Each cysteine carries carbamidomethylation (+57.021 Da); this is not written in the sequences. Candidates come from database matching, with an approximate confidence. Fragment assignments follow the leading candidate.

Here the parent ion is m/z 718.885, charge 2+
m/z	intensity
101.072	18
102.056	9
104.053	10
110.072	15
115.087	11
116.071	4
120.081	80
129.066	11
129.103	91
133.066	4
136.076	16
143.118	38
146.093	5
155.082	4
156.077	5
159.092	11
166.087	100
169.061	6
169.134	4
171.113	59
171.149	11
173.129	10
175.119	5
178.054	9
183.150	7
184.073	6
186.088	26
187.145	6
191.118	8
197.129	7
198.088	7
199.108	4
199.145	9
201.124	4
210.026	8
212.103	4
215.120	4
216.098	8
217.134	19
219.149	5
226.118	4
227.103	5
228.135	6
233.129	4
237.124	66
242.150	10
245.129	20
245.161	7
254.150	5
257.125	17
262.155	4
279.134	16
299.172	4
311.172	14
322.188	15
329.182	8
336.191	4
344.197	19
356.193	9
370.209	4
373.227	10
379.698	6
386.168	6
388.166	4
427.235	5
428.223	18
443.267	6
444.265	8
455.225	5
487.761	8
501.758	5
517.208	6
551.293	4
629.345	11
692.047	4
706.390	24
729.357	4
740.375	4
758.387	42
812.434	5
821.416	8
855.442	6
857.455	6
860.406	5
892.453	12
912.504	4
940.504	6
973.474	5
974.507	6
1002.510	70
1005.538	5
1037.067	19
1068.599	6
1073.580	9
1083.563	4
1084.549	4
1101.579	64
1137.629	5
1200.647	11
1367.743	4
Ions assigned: 166.087 = y1; 120.081 = Imm-F; 1002.510 = b9; 237.124 = y2; 1101.579 = b10; 758.387 = b7; 344.197 = internal PFV; 101.072 = Imm-Q; 428.223 = b8^2; 257.125 = internal AGQ; 629.345 = b6; 1200.647 = b11; 373.227 = b3; 104.053 = Imm-M; 1073.580 = a10; 102.056 = Imm-E; 444.265 = b4; 443.267 = internal PFVV; 379.698 = b7^2; 855.442 = b8; 386.168 = internal AGQE; 427.235 = b4-17; 501.758 = b9^2; 1084.549 = b10-17; 740.375 = b7-18; 336.191 = y3; 388.166 = internal MAGQ; 551.293 = b10^2; 1083.563 = b10-18
Best hit: KLMAGQEPFVVAF
Confidence in the match: 99%
Monoisotopic mass: 1435.7534 Da
Share of listed intensity explained: 46%
Backbone bonds with an ion: 9 of 12
Observed mass: 1435.755 Da
Stretches of unproven order: K1-M3, G5-Q6

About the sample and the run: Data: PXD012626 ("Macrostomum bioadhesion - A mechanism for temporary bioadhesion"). Sample from Macrostomum lignano. The sample: strain: DV1; material: tail tissue; extract: deglycosylated. Enzyme used for proteolysis: Lys-N. Spectra were recorded on Q Exactive using HCD fragmentation.